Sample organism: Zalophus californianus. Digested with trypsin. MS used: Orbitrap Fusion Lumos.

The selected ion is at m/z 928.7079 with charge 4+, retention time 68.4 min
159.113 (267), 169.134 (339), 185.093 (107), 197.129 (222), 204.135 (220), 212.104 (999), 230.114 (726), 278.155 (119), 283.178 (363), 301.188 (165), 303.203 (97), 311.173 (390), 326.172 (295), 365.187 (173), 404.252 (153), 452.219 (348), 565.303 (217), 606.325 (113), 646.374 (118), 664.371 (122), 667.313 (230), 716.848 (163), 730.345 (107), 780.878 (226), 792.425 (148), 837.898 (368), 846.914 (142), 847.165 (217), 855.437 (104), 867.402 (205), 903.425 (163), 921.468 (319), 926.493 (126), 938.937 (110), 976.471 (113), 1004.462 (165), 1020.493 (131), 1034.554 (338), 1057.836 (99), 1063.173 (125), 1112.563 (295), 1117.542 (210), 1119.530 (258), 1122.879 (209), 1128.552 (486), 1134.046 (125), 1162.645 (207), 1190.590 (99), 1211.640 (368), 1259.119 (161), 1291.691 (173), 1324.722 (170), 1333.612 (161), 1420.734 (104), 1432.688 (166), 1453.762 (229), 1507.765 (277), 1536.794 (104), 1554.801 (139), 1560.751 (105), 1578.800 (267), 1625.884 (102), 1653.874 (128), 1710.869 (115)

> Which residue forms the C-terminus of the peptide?
The residue is lysine (K).

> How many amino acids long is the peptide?
33 residues long.

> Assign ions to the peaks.
212.104 b3-H2O, 230.114 b3, 1128.552 y29+++, 311.173 b4-H2O, 452.219 y4, 169.134 int VP-CO, 1034.554 y9, 921.468 y8, 326.172 int PVE, 1507.765 y13, 1578.800 y14, 197.129 int VP, 565.303 y5, 1162.645 y10, 1291.691 y11, 365.187 y3, 903.425 y16-H2O++, 1259.119 y22++, 792.425 y7, 846.914 y15-NH3++, 1134.046 y20++, 1063.173 y27+++, 664.371 y6, 278.155 y2, 976.471 y17++, 730.345 int PVEFQE, 1420.734 y12, 855.437 y15++, 1190.590 y21++

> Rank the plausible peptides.
AASVPVEFQEHHLSEVQNMASEEKLEQVLSSMK
Confidence in the match: 99%

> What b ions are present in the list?
b3.

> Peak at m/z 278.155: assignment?
The peak at m/z 278.155 is assigned to y2, which represents the last 2 residues (MK), charge 1+.